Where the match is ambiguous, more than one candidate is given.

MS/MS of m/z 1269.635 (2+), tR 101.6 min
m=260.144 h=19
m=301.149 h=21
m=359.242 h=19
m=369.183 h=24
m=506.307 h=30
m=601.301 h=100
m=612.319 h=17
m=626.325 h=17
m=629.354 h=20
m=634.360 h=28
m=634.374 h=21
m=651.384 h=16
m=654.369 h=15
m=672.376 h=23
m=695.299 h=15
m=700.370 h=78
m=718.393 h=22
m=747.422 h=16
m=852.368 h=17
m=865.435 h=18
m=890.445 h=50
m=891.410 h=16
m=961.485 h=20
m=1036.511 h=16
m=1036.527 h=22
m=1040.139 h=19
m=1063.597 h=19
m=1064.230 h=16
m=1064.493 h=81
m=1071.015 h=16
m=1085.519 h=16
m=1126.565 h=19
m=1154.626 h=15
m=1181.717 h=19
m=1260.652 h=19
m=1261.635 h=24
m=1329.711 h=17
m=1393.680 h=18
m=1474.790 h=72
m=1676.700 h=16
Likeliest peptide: C[Propionamide]LIAEVW[Trp->Kynurenin]C[Propionamide]PVTDLDSIQFALR - tentative
Precursor neutral mass: 2537.255 Da
Identified fragments: 359.242 y3 | 506.307 y4 | 634.374 y5 | 1474.790 y13 | 601.301 b5 | 700.370 b6 | 890.445 b7 | 1064.493 b8 | 1261.635 y11-NH3 | 260.144 a2 | 672.376 a6

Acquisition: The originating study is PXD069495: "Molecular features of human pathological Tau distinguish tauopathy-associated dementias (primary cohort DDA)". The specimen is from Homo sapiens. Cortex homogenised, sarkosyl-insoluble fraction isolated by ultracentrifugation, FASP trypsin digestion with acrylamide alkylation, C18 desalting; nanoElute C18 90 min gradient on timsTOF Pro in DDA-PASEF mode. Experimental condition: material: cerebral cortex; clinical group: chronic traumatic encephalopathy; extract: sarkosyl-insoluble fraction. The digest was prepared with trypsin. MS/MS acquired on timsTOF Pro.